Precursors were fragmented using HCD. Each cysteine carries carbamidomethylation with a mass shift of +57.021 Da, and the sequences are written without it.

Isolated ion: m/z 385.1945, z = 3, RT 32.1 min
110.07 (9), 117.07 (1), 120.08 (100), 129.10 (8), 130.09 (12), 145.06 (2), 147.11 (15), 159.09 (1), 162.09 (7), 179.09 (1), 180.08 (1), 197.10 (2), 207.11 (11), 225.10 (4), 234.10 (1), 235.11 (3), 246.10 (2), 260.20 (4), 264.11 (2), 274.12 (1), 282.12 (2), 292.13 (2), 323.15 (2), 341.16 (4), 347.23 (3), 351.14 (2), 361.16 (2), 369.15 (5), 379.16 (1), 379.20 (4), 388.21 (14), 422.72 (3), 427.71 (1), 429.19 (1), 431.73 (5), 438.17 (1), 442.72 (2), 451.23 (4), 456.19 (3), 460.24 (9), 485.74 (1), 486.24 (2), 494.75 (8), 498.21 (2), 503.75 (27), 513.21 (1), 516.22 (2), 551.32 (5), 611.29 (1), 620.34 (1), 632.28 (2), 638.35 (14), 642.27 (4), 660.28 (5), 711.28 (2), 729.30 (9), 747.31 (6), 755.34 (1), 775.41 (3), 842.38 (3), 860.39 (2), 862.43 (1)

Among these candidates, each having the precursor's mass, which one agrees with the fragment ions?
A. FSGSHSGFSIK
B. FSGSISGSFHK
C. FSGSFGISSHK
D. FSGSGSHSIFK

(A)
Tally of matched b and y ions: 15 for A, 10 for B, 10 for C and 13 for D.

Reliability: firm
Ions assigned: 147.11 y1, 260.20 y2, 347.23 y3, 551.32 y5, 638.35 y6, 775.41 y7, 388.21 y7^2+, 431.73 y8^2+, 460.24 y9^2+, 503.75 y10^2+, 235.11 b2, 292.13 b3, 379.16 b4, 516.22 b5, 660.28 b7, 129.10 y1-H2O, 130.09 y1-NH3, 620.34 y6-H2O, 379.20 y7-H2O^2+, 422.72 y8-H2O^2+, 451.23 y9-H2O^2+, 494.75 y10-H2O^2+, 274.12 b3-H2O, 361.16 b4-H2O, 498.21 b5-H2O, 642.27 b7-H2O, 207.11 a2, 632.28 a7, 117.07 SG-CO internal, 145.06 SG internal, 197.10 SH-CO internal, 225.10 SH internal, 264.11 GSH-H2O internal, 282.12 GSH internal, 369.15 SGSH internal, 429.19 HSGF internal, 110.07 imm H, 120.08 imm F